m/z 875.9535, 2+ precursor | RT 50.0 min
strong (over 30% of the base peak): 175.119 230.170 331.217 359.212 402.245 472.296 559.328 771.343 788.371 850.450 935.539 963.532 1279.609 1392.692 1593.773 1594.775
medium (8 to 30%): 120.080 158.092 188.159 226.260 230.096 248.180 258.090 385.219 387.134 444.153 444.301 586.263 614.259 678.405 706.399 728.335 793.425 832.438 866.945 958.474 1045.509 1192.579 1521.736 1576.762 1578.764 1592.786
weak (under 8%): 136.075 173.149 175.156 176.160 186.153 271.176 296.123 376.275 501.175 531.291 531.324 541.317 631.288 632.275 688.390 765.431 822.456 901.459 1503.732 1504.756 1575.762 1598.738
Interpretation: [+229.1629]-ELSFSGIPC[+57.0215]EGGLR
Probability correct: 0.99
Modified residues: a TMT 6/10/11-plex tag on the N-terminus and carbamidomethylation on C9
Monoisotopic mass: 1749.8923 Da
Explained intensity: 76%
Backbone bonds with an ion: 10 of 13
Stretches of unproven order: P8-C9, G11-L13
Assigned peaks: 359.212 b1, 230.170 intact tag, 850.450 b6, 175.119 y1, 788.371 y7, 402.245 y4, 963.532 b7, 331.217 a1, 1392.692 y13, 1279.609 y12, 472.296 b2, 771.343 y7-NH3, 559.328 b3, 935.539 a7, 1045.509 y10, 1192.579 y11, 958.474 y9, 258.090 int PC[+57.0215], 387.134 int PC[+57.0215]E, 793.425 b5, 444.301 a2, 706.399 b4, 832.438 b6-H2O, 158.092 y1-NH3, 678.405 a4, 230.096 int PC[+57.0215]-CO, 120.080 immonium F, 444.153 int PC[+57.0215]EG, 866.945 parent-H2O^2, 385.219 y4-NH3, 614.259 int PC[+57.0215]EGGL, 688.390 b4-H2O, 501.175 int PC[+57.0215]EGG, 531.291 y5, 541.317 b3-H2O, 765.431 a5, 822.456 a6, 901.459 y8, 271.176 y2-NH3

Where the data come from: The analysed material came from Homo sapiens. Experimental condition: strain: SaOS-2; material: osteosarcoma cells; tmt mix: MST4 overexpression and empty vector control, three replicates each. Protease for the digest: trypsin. For these measurements the instrument was Orbitrap Fusion and fragmentation was done by HCD.